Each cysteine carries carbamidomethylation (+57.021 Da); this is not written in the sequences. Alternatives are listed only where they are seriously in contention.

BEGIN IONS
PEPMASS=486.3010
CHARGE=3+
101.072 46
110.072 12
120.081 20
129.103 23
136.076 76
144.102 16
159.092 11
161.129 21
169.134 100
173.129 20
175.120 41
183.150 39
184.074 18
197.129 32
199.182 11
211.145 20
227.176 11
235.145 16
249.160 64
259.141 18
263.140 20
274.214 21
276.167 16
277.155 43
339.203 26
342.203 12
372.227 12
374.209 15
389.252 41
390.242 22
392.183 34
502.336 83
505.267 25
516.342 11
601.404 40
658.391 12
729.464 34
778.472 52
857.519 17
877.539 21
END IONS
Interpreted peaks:
immonium Q 101.07
immonium Y 136.08
y1+ 175.12
int(LP-CO) 183.15
int(IL-CO) 199.18
int(LP) 211.15
int(IL) 227.18
a2+ 249.16
y2+ 276.17
b2+ 277.16
int(PLQ) 339.20
b3-H2O+ 372.23
y3+ 389.25
b3+ 390.24
y4+ 502.34
y5+ 601.40
y6+ 729.46
y7+ 857.52
Best match: YILPLQQVILTR (confidence 99%)
Theoretical neutral mass: 1455.8813 Da
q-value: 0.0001
Protein match: Eukaryotic translation initiation factor 3 subunit A (eif3a, Q7RWT1)
Organism: Neurospora crassa

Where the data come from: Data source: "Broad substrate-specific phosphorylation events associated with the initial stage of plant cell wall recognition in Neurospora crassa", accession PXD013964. The sample was taken from Neurospora crassa. Protein digestion was performed with trypsin. Instrument of acquisition: Q Exactive.